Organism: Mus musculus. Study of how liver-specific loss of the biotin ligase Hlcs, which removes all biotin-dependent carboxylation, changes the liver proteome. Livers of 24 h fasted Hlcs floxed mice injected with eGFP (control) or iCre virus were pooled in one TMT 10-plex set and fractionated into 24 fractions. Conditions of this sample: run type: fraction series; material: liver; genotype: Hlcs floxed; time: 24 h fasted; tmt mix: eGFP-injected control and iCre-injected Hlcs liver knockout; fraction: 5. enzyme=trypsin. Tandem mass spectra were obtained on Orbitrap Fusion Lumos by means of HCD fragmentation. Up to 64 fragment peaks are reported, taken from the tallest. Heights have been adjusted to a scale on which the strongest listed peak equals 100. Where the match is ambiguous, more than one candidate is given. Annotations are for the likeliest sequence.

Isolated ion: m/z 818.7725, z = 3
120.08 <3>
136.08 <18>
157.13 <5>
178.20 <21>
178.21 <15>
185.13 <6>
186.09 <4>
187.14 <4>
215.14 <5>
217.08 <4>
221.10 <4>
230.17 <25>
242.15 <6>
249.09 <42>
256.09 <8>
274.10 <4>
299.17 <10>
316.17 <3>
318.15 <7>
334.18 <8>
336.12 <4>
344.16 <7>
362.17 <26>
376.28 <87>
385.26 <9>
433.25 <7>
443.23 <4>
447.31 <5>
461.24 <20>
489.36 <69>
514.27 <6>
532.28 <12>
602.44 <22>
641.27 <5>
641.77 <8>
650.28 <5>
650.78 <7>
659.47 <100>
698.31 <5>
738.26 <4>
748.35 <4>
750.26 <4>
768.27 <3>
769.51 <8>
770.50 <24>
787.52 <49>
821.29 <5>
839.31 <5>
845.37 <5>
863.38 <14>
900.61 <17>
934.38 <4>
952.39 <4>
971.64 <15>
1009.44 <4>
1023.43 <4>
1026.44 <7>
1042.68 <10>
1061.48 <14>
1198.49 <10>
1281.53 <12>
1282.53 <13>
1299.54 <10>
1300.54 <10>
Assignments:
y1 376.28
y2 489.36
y3 602.44
y4 659.47
y5 787.52
y6 900.61
y7 971.64
y8 1042.68
b2 249.09
b3 362.17
b4 461.24
b5 532.28
b7 748.35
b8 863.38
b9 1026.44
b11 1198.49
b12 1299.54
y5-NH3 770.50
b3-H2O 344.16
b4-H2O 443.23
b5-H2O 514.27
b8-H2O 845.37
b12-H2O 1281.53
a2 221.10
a3 334.18
a4 433.25
int. LA-CO 157.13
int. LA 185.13
int. QG 186.09
int. TL-CO 187.14
int. TL 215.14
int. SE 217.08
int. IQ 242.15
int. GDT-H2O 256.09
int. GDT 274.10
int. IQG 299.17
int. DYG 336.12
Imm-Y 136.08
intact tag 230.17
b12-H2O 13C 1282.53
b12 13C 1300.54
ID: M(ox)TLVASEDYGDTLAAIQGLLK(tmt)
Chance of being right: 99%
PTMs: oxidation on M1 and a TMT 6/10/11-plex tag on K21
Monoisotopic mass: 2453.2926 Da
Explained intensity: 82%
Bonds covered: 17 of 20
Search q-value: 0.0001
Protein's organism: Mus musculus
Precursor neutral mass: 2453.296 Da